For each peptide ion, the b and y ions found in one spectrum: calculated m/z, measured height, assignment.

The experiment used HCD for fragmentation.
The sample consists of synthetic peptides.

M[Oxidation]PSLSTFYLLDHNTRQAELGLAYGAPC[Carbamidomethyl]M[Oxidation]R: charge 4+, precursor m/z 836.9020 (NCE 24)
mz 175.119 abund 8 y1+, mz 245.095 abund 25 b2+, mz 290.123 abund 17 y4++,
mz 332.127 abund 3 b3+, mz 354.152 abund 3 y6++, mz 435.683 abund 22 y7++,
mz 445.212 abund 6 b4+, mz 471.202 abund 6 y8++, mz 579.238 abund 69 y4+,
mz 650.275 abund 19 y5+, mz 687.663 abund 3 y18+++, mz 707.296 abund 100 y6+,
mz 707.674 abund 6 b18+++, mz 745.369 abund 6 b19+++, mz 764.376 abund 33 b20+++,
mz 802.070 abund 39 b21+++, mz 825.749 abund 61 b22+++, mz 870.360 abund 56 y7+,
mz 880.104 abund 22 b23+++, mz 899.111 abund 19 b24+++, mz 905.440 abund 6 y16++,
mz 922.790 abund 19 b25+++, mz 941.397 abund 31 y8+, mz 943.423 abund 6 b8+,
mz 962.462 abund 8 y17++, mz 967.465 abund 8 y25+++, mz 996.486 abund 3 b17++,
mz 1005.160 abund 3 y26+++, mz 1030.991 abund 3 y18++, mz 1034.171 abund 11 y27+++,
mz 1054.481 abund 3 y9+, mz 1056.507 abund 6 b9+, mz 1061.007 abund 6 b18++,
mz 1066.522 abund 6 y28+++, mz 1111.502 abund 6 y10+, mz 1117.549 abund 6 b19++,
mz 1146.060 abund 14 b20++, mz 1202.602 abund 11 b21++, mz 1238.120 abund 19 b22++,
mz 1284.618 abund 3 b11+, mz 1348.163 abund 3 b24++

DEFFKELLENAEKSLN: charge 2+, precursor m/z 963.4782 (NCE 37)
mz 133.061 abund 11 y1+, mz 245.077 abund 100 b2+, mz 246.145 abund 4 y2+,
mz 333.177 abund 1 y3+, mz 392.145 abund 56 b3+, mz 461.272 abund 21 y4+,
mz 539.214 abund 9 b4+, mz 590.314 abund 6 y5+, mz 661.352 abund 3 y6+,
mz 667.309 abund 4 b5+, mz 668.825 abund 3 b11++, mz 694.375 abund 1 y12++,
mz 775.394 abund 3 y7+, mz 796.351 abund 22 b6+, mz 840.909 abund 3 b14++,
mz 904.437 abund 4 y8+, mz 909.435 abund 14 b7+, mz 1017.521 abund 3 y9+,
mz 1022.519 abund 6 b8+, mz 1130.605 abund 2 y10+, mz 1151.562 abund 4 b9+,
mz 1259.648 abund 2 y11+, mz 1265.605 abund 1 b10+, mz 1336.642 abund 1 b11+

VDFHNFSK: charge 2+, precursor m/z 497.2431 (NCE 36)
mz 147.113 abund 51 y1+, mz 215.103 abund 42 b2+, mz 234.145 abund 60 y2+,
mz 307.140 abund 6 b5++, mz 316.661 abund 79 y5++, mz 381.213 abund 25 y3+,
mz 390.195 abund 40 y6++, mz 447.709 abund 31 y7++, mz 495.256 abund 100 y4+,
mz 499.230 abund 13 b4+, mz 613.273 abund 17 b5+, mz 632.315 abund 76 y5+,
mz 760.341 abund 6 b6+, mz 779.383 abund 34 y6+, mz 847.373 abund 2 b7+,
mz 894.410 abund 44 y7+

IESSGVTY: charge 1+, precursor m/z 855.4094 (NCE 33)
mz 182.081 abund 20 y1+, mz 243.134 abund 84 b2+, mz 283.129 abund 100 y2+,
mz 330.166 abund 34 b3+, mz 474.219 abund 30 b5+, mz 573.288 abund 19 b6+,
mz 613.283 abund 5 y6+, mz 674.336 abund 13 b7+